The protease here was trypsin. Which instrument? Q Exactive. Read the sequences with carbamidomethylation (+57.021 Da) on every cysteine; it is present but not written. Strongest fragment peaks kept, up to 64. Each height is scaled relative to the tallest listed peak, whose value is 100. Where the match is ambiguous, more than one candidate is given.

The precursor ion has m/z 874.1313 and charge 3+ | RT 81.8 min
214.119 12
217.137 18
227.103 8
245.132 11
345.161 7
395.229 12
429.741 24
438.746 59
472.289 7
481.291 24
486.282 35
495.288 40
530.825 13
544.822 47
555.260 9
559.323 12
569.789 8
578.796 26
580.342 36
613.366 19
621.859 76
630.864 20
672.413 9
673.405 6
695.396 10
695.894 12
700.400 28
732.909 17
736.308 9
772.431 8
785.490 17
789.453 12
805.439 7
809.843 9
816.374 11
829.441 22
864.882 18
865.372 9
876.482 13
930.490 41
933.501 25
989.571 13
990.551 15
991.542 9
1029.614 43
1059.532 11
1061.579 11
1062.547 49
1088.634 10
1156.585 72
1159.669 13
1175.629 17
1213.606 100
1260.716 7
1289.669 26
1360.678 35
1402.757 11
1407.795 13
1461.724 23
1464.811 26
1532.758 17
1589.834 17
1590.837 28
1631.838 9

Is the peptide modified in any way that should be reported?
No.

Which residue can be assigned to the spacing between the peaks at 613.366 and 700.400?
Delta = 87.034; match: serine (S) (residue mass 87.032).

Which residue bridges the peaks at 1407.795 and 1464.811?
With a residue mass of 57.021, glycine (G) matches the gap of 57.016.

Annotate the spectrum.
227.103 int PE
395.229 b6++
429.741 b7-H2O++
438.746 b7++
486.282 b8-H2O++
495.288 b8++
544.822 b9++
569.789 y10-H2O++
578.796 y10++
580.342 b10++
613.366 y5
621.859 b11-H2O++
630.864 b11++
695.396 b12-H2O++
695.894 b12-H2O++ isotope
700.400 y6
732.909 b13++
772.431 b6-NH3
789.453 b6
829.441 y7
876.482 b7
930.490 y8
989.571 b8
1059.532 y9
1088.634 b9
1156.585 y10
1159.669 b10
1213.606 y11
1260.716 b11
1360.678 y12
1407.795 b12
1461.724 y13
1464.811 b13
1532.758 y14
1631.838 y15

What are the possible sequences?
  WVRPLHSIVATFGPETESPEIVR (confident, 99%)
Further peaks fit a co-eluting peptide: AAAMLNIEGAEVTITSR, charge 2, m/z 873.96; its peaks: b3 214.119, b4 345.161, y7 805.439, y9 933.501, y10 1062.547, y11 1175.629, y12 1289.669, y13 1402.757